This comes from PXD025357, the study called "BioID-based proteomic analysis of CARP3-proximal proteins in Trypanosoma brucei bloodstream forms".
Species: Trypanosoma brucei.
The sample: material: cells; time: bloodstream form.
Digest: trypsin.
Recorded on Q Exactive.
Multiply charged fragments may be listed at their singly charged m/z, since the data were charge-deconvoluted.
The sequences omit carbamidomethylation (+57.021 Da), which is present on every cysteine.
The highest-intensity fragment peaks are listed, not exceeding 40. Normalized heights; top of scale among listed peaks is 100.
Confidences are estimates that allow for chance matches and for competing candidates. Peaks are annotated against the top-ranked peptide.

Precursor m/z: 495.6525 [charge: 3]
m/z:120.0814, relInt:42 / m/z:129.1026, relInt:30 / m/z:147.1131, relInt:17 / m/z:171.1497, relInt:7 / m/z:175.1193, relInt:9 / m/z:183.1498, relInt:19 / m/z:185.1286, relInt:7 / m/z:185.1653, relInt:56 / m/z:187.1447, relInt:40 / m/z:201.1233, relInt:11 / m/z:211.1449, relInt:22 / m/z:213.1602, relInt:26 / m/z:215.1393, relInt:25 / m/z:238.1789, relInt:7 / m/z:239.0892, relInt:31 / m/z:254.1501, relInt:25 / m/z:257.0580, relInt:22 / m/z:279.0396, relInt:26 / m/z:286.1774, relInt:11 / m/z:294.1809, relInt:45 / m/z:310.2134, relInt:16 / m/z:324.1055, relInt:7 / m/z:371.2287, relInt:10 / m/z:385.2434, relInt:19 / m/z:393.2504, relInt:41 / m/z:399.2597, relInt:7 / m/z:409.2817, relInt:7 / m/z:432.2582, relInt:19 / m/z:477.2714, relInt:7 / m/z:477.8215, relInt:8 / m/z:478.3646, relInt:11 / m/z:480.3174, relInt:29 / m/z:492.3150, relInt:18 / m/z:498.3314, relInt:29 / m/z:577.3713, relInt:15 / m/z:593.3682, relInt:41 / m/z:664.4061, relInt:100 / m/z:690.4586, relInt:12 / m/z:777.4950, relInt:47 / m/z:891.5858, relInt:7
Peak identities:
  147.1131 y1
  294.1809 y2
  393.2504 y3
  492.3150 y4
  593.3682 y5
  664.4061 y6
  777.4950 y7
  213.1602 b2
  498.3314 b5
  129.1026 y1-H2O
  409.2817 b4-H2O
  480.3174 b5-H2O
  577.3713 b6-H2O
  690.4586 b7-H2O
  185.1653 a2
  183.1498 int PL-CO
  185.1286 int IA
  187.1447 int LT-CO
  201.1233 int TV
  211.1449 int PL
  215.1393 int LT
  286.1774 int TIA
  371.2287 int ATVV
  385.2434 int IATV
  399.2597 int LTIA
  120.0814 immonium F
Candidate peptides:
  VLTIAPLIATVVFK (confidence 99%)
Mods: none
Molecular formula: C73H125N15O17
Monoisotopic mass: 1483.9378 Da
Precursor mass error: -1.4 ppm
Explained intensity: 78%
Bonds covered: 9 of 13
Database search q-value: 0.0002
From protein: ribose-phosphate diphosphokinase (Tb05.26K5.180, Q57ZX2)
Location: 347-360
Taxon: Trypanosoma brucei
Observed mass: 1483.936 Da